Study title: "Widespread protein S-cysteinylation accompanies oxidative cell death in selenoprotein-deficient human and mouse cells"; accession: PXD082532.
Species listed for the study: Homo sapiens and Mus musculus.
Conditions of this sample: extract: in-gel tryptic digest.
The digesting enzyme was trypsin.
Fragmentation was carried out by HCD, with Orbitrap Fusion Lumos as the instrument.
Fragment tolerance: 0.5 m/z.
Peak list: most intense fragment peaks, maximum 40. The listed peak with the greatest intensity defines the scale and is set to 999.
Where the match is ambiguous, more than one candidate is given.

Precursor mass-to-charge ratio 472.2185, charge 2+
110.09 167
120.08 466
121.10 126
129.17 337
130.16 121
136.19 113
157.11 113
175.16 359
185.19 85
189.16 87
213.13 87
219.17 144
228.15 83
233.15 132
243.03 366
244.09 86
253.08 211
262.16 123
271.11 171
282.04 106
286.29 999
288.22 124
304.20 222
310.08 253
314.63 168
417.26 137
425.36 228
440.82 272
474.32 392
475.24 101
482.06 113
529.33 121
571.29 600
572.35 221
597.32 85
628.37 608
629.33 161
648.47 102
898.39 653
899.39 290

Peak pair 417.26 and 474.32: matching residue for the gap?
With a residue mass of 57.02, glycine (G) matches the gap of 57.06.

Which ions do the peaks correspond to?
175.16	y1 +R
304.20	y2 +E
417.26	y3 +L
474.32	y4 +G
571.29	y5 +P
286.29	y5++
628.37	y6 +G
314.63	y6++
157.11	y1-H2O
288.22	a2
475.24	y4 13C
572.35	y5 13C
629.33	y6 13C

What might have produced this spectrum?
- C[+125.0477]SGPGLER, secure, 99%

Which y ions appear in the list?
y1, y2, y3, y4, y5 and y6.